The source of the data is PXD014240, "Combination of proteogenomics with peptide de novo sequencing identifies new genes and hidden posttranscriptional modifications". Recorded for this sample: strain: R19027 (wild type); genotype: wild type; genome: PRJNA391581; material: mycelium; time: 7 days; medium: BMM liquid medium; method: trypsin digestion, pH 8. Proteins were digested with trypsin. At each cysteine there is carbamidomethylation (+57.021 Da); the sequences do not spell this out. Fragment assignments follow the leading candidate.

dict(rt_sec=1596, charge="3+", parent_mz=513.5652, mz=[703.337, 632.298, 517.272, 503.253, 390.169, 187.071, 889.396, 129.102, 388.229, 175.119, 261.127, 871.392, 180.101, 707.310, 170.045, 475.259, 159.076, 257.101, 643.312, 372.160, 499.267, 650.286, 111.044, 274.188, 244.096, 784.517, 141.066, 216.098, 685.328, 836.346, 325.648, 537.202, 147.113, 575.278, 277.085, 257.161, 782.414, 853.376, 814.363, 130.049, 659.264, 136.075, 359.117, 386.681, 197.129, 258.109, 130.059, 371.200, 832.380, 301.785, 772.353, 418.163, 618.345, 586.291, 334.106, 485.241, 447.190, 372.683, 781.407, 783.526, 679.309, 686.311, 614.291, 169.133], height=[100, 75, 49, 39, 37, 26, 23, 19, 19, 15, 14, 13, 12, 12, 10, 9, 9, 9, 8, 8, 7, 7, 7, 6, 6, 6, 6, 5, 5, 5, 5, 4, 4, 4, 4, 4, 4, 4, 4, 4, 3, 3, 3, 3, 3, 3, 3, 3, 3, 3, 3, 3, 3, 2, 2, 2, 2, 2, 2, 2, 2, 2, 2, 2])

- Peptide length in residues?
  The peptide is 13 residues long.

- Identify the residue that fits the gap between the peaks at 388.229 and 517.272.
  A residue mass of 129.043, that of glutamate (E), matches the observed gap of 129.043.

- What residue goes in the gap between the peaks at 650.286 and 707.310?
  Peak-to-peak difference 57.024; matches glycine (G), residue mass 57.021.

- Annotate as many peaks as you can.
  175.119 (y(1)) | 274.188 (y(2)) | 388.229 (y(3)) | 517.272 (y(4)) | 632.298 (y(5)) | 703.337 (y(6)) | 832.380 (y(7)) | 889.396 (y(8)) | 261.127 (b(2)) | 390.169 (b(3)) | 503.253 (b(4)) | 650.286 (b(5)) | 707.310 (b(6)) | 836.346 (b(7)) | 257.161 (y(2)-NH3) | 371.200 (y(3)-NH3) | 499.267 (y(4)-H2O) | 614.291 (y(5)-H2O) | 685.328 (y(6)-H2O) | 686.311 (y(6)-NH3) | 814.363 (y(7)-H2O) | 871.392 (y(8)-H2O) | 197.129 (b(2)-CH4SO) | 372.160 (b(3)-H2O) | 485.241 (b(4)-H2O) | 586.291 (b(5)-CH4SO) | 643.312 (b(6)-CH4SO) | 772.353 (b(7)-CH4SO) | 475.259 (a(4)) | 159.076 (internal GE-CO) | 187.071 (internal GE) | 258.109 (internal GEA) | 277.085 (internal M[Oxidation]E) | 334.106 (internal M[Oxidation]GE) | 359.117 (internal DEN) | 447.190 (internal ELM[Oxidation]G) | 537.202 (internal M[Oxidation]ELM[Oxidation])

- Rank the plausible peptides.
  IM[Oxidation]ELM[Oxidation]GEADENVR (high, 99%)

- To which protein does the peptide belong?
  V-type proton ATPase subunit H (SMACR_04272, A0A8S9A232), residues 451 to 463.

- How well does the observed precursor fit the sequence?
  Referenced to the computed m/z of 513.5657, the error is -1.0 ppm.